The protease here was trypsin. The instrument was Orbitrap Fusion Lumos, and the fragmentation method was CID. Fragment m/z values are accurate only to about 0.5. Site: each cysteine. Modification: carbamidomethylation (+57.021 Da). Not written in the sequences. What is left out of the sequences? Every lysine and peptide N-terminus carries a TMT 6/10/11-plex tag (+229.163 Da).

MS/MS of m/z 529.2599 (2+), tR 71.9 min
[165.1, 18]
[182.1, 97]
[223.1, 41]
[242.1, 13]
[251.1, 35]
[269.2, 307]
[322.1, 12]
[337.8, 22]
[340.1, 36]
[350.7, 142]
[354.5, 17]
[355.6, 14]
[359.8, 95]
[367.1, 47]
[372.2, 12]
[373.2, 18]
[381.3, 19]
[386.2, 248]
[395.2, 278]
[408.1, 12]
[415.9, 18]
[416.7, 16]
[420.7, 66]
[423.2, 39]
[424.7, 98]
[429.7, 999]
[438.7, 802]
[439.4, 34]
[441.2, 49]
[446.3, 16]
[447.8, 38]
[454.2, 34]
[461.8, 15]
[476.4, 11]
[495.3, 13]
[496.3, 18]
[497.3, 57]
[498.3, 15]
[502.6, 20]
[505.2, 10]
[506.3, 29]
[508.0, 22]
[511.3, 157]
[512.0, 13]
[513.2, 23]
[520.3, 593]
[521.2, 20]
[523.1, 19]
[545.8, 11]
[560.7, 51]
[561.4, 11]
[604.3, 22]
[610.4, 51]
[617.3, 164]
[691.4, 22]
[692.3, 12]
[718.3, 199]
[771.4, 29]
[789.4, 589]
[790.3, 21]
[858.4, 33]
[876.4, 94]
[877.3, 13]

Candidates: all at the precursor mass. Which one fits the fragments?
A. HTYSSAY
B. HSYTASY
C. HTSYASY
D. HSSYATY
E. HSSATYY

Best fit: B
Matched b and y ions: 8 for A, 15 for B, 11 for C, 8 for D and 8 for E.

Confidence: 0.99
Labelled peaks: 182.1 (y1), 269.2 (y2), 340.1 (y3), 441.2 (y4), 604.3 (y5), 691.4 (y6), 367.1 (b1), 454.2 (b2), 617.3 (b3), 718.3 (b4), 359.8 (b4++), 789.4 (b5), 395.2 (b5++), 876.4 (b6), 438.7 (b6++), 251.1 (y2-H2O), 423.2 (y4-H2O), 350.7 (b4-H2O++), 771.4 (b5-H2O), 386.2 (b5-H2O++), 858.4 (b6-H2O), 429.7 (b6-H2O++), 520.3 (prec-H2O++), 692.3 (y6 isotope), 790.3 (b5 isotope), 877.3 (b6 isotope)